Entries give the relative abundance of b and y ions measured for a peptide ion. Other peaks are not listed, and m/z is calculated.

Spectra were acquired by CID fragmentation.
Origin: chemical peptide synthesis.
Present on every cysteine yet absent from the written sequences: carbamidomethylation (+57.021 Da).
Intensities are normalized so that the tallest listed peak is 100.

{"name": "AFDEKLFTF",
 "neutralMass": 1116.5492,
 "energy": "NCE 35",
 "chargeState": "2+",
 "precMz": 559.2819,
 "ms2": {"899.451": [100, "y7"], "952.477": [47, "b8"], "851.430": [46, "b7"], "267.134": [22, "y2"], "219.113": [17, "b2"], "463.182": [15, "b4"], "704.361": [15, "b6"], "784.424": [15, "y6"], "523.763": [10, "y8²⁺"], "655.381": [10, "y5"], "476.742": [9, "b8²⁺"], "334.140": [8, "b3"], "414.202": [8, "y3"], "166.086": [7, "y1"], "527.286": [7, "y4"], "591.277": [6, "b5"], "450.229": [2, "y7²⁺"]}}

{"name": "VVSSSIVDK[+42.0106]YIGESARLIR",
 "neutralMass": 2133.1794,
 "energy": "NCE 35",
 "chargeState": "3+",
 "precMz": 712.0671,
 "ms2": {"968.529": [100, "y17²⁺"], "781.438": [11, "y13²⁺"], "837.981": [7, "y14²⁺"], "881.497": [7, "y15²⁺"], "925.013": [6, "y16²⁺"], "645.851": [4, "b12²⁺"], "731.904": [4, "y12²⁺"], "1018.063": [3, "y18²⁺"], "451.264": [1, "y8²⁺"], "674.391": [1, "y11²⁺"]}}

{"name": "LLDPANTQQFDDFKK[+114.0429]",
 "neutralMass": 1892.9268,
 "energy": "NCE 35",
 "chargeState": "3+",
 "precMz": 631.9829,
 "ms2": {"834.387": [100, "y13²⁺"], "776.873": [45, "y12²⁺"], "342.202": [14, "b3"], "890.929": [14, "y14²⁺"], "227.175": [11, "b2"], "766.373": [10, "y5"], "913.441": [7, "y6"], "536.319": [5, "y3"], "624.335": [5, "b6"], "651.346": [5, "y4"], "457.224": [4, "y6²⁺"], "521.254": [4, "y7²⁺"], "692.828": [4, "y10²⁺"], "981.500": [4, "b9"], "510.292": [3, "b5"], "728.347": [3, "y11²⁺"], "853.441": [3, "b8"], "261.156": [2, "y1"], "389.251": [2, "y2"], "585.283": [2, "y8²⁺"], "725.383": [2, "b7"], "1041.500": [2, "y7"], "817.396": [1, "b14²⁺"]}}

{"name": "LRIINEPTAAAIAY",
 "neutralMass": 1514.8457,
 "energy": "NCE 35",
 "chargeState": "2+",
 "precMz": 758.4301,
 "ms2": {"632.375": [100, "b12²⁺"], "575.833": [62, "b11²⁺"], "667.893": [61, "b13²⁺"], "1150.658": [24, "b11"], "1263.742": [16, "b12"], "1079.621": [12, "b10"], "739.446": [8, "b6"], "610.404": [7, "b5"], "777.414": [7, "y8"], "1008.584": [7, "b9"], "540.314": [6, "b10²⁺"], "253.118": [4, "y2"], "1020.500": [4, "y10"], "496.361": [3, "b4"], "937.547": [3, "b8"], "366.202": [2, "y3"], "437.239": [2, "y4"], "508.277": [2, "y5"], "579.314": [2, "y6"], "906.457": [2, "y9"], "1133.584": [2, "y11"], "1246.668": [2, "y12"], "270.192": [1, "b2"]}}

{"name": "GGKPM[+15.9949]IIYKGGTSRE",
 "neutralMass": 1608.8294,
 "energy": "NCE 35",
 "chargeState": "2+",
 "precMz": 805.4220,
 "ms2": {"684.353": [100, "y12²⁺"], "897.442": [35, "y8"], "606.284": [30, "y6"], "1010.527": [23, "y9"], "1367.699": [21, "y12"], "731.895": [18, "b14²⁺"], "734.379": [15, "y7"], "748.401": [13, "y13²⁺"], "713.401": [9, "b7"], "1123.611": [9, "y10"], "1004.560": [7, "b9"], "549.263": [5, "y5"], "600.317": [5, "b6"], "876.465": [5, "b8"], "243.145": [2, "b3"], "492.241": [2, "y4"], "562.309": [2, "y10²⁺"], "635.827": [2, "y11²⁺"], "653.845": [2, "b13²⁺"], "776.911": [2, "y14²⁺"], "1270.646": [2, "y11"], "1061.581": [1, "b10"]}}

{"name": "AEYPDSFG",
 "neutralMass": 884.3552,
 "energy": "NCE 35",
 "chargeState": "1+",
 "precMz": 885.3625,
 "ms2": {"522.219": [100, "y5"], "810.330": [87, "b7"], "685.283": [55, "y6"], "663.262": [25, "b6"], "576.230": [4, "b5"], "310.140": [2, "y3"], "364.150": [2, "b3"]}}

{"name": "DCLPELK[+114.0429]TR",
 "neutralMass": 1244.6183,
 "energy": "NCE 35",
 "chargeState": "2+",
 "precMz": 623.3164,
 "ms2": {"857.484": [100, "y6"], "276.167": [24, "y2"], "615.244": [17, "b5"], "429.246": [14, "y6²⁺"], "389.149": [13, "b3"], "485.737": [11, "b7²⁺"], "565.803": [11, "y8²⁺"], "970.568": [11, "y7"], "518.305": [10, "y3"], "631.389": [6, "y4"], "728.328": [4, "b6"], "486.202": [3, "b4"], "760.431": [3, "y5"], "1071.514": [3, "b8"]}}

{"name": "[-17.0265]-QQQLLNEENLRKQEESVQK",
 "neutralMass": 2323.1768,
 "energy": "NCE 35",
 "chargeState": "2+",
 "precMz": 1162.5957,
 "ms2": {"1089.543": [100, "b18²⁺"], "368.156": [79, "b3"], "481.241": [67, "b4"], "1349.681": [48, "b11"], "1477.776": [39, "b12"], "1358.739": [37, "y11"], "837.410": [36, "b7"], "1025.514": [29, "b17²⁺"], "975.511": [27, "y8"], "594.325": [26, "b5"], "1734.877": [26, "b14"], "1863.920": [26, "b15"], "1131.612": [25, "y9"], "1487.781": [25, "y12"], "922.479": [24, "y15²⁺"], "461.272": [22, "y4"], "1193.580": [22, "b10"], "865.937": [21, "y14²⁺"], "1080.496": [21, "b9"], "1730.867": [20, "y14"], "590.314": [19, "y5"], "932.463": [19, "b15²⁺"], "1605.834": [18, "b13"], "719.357": [17, "y6"], "847.416": [14, "y7"], "1244.696": [13, "y10"], "867.942": [12, "b14²⁺"], "1616.824": [12, "y13"], "979.021": [9, "y16²⁺"], "1043.050": [9, "y17²⁺"], "744.394": [7, "y12²⁺"], "966.453": [6, "b8"], "1843.951": [6, "y15"], "374.240": [4, "y3"], "708.367": [4, "b6"], "803.421": [4, "b13²⁺"], "808.916": [4, "y13²⁺"], "566.309": [3, "y9²⁺"], "739.392": [3, "b12²⁺"], "1950.952": [3, "b16"], "679.873": [2, "y11²⁺"]}}

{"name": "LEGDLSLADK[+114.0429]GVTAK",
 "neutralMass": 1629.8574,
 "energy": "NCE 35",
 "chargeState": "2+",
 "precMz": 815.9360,
 "ms2": {"903.489": [100, "y8"], "1103.605": [82, "y10"], "717.425": [69, "y6"], "759.394": [65, "y14²⁺"], "694.873": [58, "y13²⁺"], "608.848": [55, "y11²⁺"], "1016.573": [51, "y9"], "832.452": [49, "y7"], "1216.690": [31, "y11"], "615.298": [30, "b6"], "475.287": [29, "y5"], "914.447": [28, "b9"], "1312.674": [28, "b12"], "799.420": [26, "b8"], "319.198": [21, "y3"], "415.182": [21, "b4"], "578.796": [18, "b10²⁺"], "728.383": [18, "b7"], "1156.584": [18, "b10"], "528.266": [17, "b5"], "666.362": [17, "y12²⁺"], "1484.759": [13, "b14"], "552.306": [10, "y10²⁺"], "742.883": [10, "b14²⁺"], "656.841": [9, "b12²⁺"], "1388.738": [9, "y13"], "1413.722": [7, "b13"], "418.266": [6, "y4"], "1213.606": [6, "b11"], "243.134": [5, "b2"], "707.365": [5, "b13²⁺"], "508.790": [4, "y9²⁺"], "300.155": [3, "b3"], "607.307": [3, "b11²⁺"], "1331.717": [3, "y12"], "452.248": [2, "y8²⁺"]}}

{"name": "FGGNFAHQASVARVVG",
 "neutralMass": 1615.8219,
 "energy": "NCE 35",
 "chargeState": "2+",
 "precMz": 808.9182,
 "ms2": {"771.402": [100, "b15²⁺"], "1023.569": [37, "y10"], "758.452": [30, "y8"], "721.868": [28, "b14²⁺"], "886.510": [26, "y9"], "672.334": [21, "b13²⁺"], "687.415": [21, "y7"], "731.326": [17, "b7"], "1094.607": [16, "y11"], "859.385": [13, "b8"], "706.873": [11, "y14²⁺"], "930.422": [11, "b9"], "501.314": [10, "y5"], "735.384": [9, "y15²⁺"], "430.277": [7, "y4"], "600.383": [6, "y6"], "1187.559": [6, "b12"], "1116.522": [5, "b11"], "1017.454": [4, "b10"], "594.267": [3, "b6"], "621.341": [3, "y12²⁺"], "678.363": [3, "y13²⁺"], "1241.675": [3, "y12"], "376.162": [2, "b4"], "512.288": [2, "y10²⁺"], "523.230": [2, "b5"], "547.807": [1, "y11²⁺"]}}

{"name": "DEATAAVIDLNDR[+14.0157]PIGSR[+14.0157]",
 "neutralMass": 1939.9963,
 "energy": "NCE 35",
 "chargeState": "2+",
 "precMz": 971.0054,
 "ms2": {"913.492": [100, "y17²⁺"], "528.301": [74, "y9²⁺"], "713.442": [62, "y6"], "543.325": [34, "y5"], "1055.596": [20, "y9"], "848.971": [13, "y16²⁺"], "658.304": [12, "b7"], "1228.569": [9, "b12"], "1398.686": [9, "b13"], "771.388": [8, "b8"], "559.236": [7, "b6"], "886.415": [6, "b9"], "762.928": [5, "y14²⁺"], "999.499": [5, "b10"], "727.410": [4, "y13²⁺"], "828.469": [4, "y7"], "642.357": [3, "y11²⁺"], "691.891": [3, "y12²⁺"], "813.452": [3, "y15²⁺"], "1170.623": [3, "y10"], "1283.707": [3, "y11"], "1752.876": [3, "b17"], "316.114": [2, "b3"], "333.188": [2, "y3"], "585.815": [2, "y10²⁺"], "804.915": [2, "b15²⁺"], "1113.542": [2, "b11"], "1608.823": [2, "b15"], "446.272": [1, "y4"], "488.199": [1, "b5"], "942.512": [1, "y8"], "1382.775": [1, "y12"]}}

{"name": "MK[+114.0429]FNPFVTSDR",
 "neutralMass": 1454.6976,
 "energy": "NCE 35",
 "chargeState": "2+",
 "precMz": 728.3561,
 "ms2": {"1082.526": [100, "y9"], "821.415": [92, "y7"], "478.226": [59, "y4"], "935.458": [53, "y8"], "978.487": [35, "b7"], "521.254": [30, "b3"], "374.186": [26, "b2"], "635.297": [26, "b4"], "662.836": [21, "y10²⁺"], "577.294": [15, "y5"], "377.178": [10, "y3"], "879.418": [7, "b6"], "1079.534": [7, "b8"], "1281.593": [5, "b10"], "290.146": [2, "y2"], "1166.566": [2, "b9"], "468.233": [1, "y8²⁺"], "489.747": [1, "b7²⁺"], "641.300": [1, "b10²⁺"]}}